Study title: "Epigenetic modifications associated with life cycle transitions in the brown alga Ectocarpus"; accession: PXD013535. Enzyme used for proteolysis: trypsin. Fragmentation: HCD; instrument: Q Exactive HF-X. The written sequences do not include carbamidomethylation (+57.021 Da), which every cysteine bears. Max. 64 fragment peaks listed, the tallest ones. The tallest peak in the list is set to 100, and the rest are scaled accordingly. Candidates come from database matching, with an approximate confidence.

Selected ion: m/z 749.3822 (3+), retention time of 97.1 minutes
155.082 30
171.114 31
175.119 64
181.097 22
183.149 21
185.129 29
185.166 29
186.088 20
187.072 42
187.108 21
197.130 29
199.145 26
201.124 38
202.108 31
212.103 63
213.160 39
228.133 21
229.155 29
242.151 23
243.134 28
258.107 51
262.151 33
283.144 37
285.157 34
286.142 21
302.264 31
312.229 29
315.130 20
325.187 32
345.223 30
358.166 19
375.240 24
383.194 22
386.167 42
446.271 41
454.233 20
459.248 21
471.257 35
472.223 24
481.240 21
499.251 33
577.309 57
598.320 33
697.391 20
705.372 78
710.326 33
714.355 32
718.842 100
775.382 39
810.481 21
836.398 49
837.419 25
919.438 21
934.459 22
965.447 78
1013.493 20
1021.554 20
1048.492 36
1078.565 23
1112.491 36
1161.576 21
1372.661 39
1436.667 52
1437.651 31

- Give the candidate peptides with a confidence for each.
  GAGEAIVVLPNLM(+15.99)EMQMALSR (firm, 99%)

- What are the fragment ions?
  175.119 y1; 185.129 int AI; 185.166 int IV-CO; 186.088 b3; 187.072 int GE; 199.145 int VV; 201.124 int LS; 212.103 int PN; 213.160 int IV; 228.133 int NL; 258.107 int AGE; 262.151 y2; 312.229 int IVV; 315.130 b4; 325.187 int LPN; 375.240 y3; 386.167 b5; 446.271 y4; 471.257 a6; 472.223 int PNLM(+15.99); 481.240 b6-H2O; 499.251 b6; 577.309 y5; 598.320 b7; 697.391 b8; 705.372 y6; 710.326 y12-NH3 2+; 718.842 y12 2+; 775.382 y13 2+; 810.481 b9; 836.398 y7; 965.447 y8; 1021.554 b11; 1048.492 y9-CH4SO; 1112.491 y9; 1161.576 y10-CH4SO; 1436.667 y12